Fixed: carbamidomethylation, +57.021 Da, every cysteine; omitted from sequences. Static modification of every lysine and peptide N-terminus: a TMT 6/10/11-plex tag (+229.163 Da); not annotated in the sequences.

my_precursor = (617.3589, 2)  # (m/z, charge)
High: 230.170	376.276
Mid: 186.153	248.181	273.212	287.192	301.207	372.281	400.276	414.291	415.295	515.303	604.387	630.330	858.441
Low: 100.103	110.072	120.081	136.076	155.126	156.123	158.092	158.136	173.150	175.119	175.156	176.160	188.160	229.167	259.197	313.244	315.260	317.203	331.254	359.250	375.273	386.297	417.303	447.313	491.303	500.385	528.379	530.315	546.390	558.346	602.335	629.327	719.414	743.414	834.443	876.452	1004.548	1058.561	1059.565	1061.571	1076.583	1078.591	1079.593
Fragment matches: 230.170 cleaved tag; 376.276 y1; 630.330 b4; 515.303 b3; 287.192 b1; 604.387 y3; 858.441 b6; 372.281 a2; 400.276 b2; 719.414 y4; 491.303 y2; 259.197 a1; 359.250 y1-17; 834.443 y5; 743.414 b5; 602.335 a4
Call: GIDDLDK [very high, 99%]
Modified residues: only the fixed ones
Chemical formula: C48[13C]8H94N10[15N]2O18
Share of listed intensity explained: 62%
Bond coverage: 6 of 6
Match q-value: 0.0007
Protein: fructose-bisphosphate aldolase (EHUX00137_LOCUS43421, A0A6T0BKL7)
Position in protein: 134-140
Protein's organism: Emiliania huxleyi

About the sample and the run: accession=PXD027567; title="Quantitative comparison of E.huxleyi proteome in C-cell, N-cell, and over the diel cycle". The sample derives from Emiliania huxleyi. The digesting enzyme was trypsin. Acquisition: HCD on Q Exactive HF.